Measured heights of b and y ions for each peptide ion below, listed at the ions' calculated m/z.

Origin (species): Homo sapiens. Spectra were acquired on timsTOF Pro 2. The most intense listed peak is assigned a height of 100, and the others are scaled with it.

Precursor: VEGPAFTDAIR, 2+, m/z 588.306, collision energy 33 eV
229.1183	18	b2
286.1397	16	b3
359.2401	35	y3
454.2296	16	b5
474.2671	23	y4
575.3148	51	y5
601.2980	19	b6
722.3832	82	y6
793.4203	14	y7
890.4730	24	y8
947.4945	100	y9
1076.5371	25	y10

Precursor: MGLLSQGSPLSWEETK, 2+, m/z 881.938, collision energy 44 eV
506.2457	97	y4
692.3250	57	y5
779.3570	57	y6
871.4342	71	b9
892.4411	100	y7
1071.5503	75	b11
1257.6296	79	b12
1261.6060	48	y11
1461.7220	65	y13

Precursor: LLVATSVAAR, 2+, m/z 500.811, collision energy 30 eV
227.1754	69	b2
317.1932	51	y3
326.2438	50	b3
416.2616	39	y4
503.2936	27	y5
604.3413	69	y6
675.3784	73	y7
774.4468	96	y8
887.5309	100	y9

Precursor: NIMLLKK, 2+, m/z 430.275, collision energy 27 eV
228.1343	88	b2
388.2918	84	y3
472.2588	99	b4
501.3759	79	y4
632.4164	100	y5

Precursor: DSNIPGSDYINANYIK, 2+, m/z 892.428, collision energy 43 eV
317.1092	81	b3
423.2602	40	y3
430.1932	54	b4
608.3402	54	y5
722.3832	100	y6
949.3898	39	b9
1113.5575	24	y9
1200.5895	17	y10
1247.5538	31	b12
1354.6637	71	y12

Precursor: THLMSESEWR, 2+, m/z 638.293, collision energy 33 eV
239.1139	29	b2
352.1979	100	b3
706.3155	43	y5
793.3475	48	y6
924.3880	49	y7
1037.4720	51	y8

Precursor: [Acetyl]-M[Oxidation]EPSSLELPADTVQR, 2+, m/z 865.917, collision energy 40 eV
319.0958	28	b2
402.2459	36	y3
416.1486	34	b3
503.1806	14	b4
503.2936	52	y4
590.2126	40	b5
703.2967	49	b6
786.4105	100	y7
832.3393	19	b7
899.4945	35	y8
945.4234	25	b8
1028.5371	33	y9
1141.6212	20	y10
1228.6532	13	y11
1315.6852	37	y12
1329.5879	16	b12
1412.7380	17	y13

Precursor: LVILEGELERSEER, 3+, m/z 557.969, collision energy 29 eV
304.1616	32	y2
326.2438	39	b3
552.7676	51	y9^2
617.2889	60	y10^2
673.8309	63	y11^2
730.3730	100	y12^2
779.9072	72	y13^2

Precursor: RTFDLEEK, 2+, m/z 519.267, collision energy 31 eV
276.1554	58	y2
405.1980	56	y3
518.2820	32	y4
520.2514	100	b4
633.3090	69	y5
633.3355	49	b5
762.3781	45	b6
891.4207	68	b7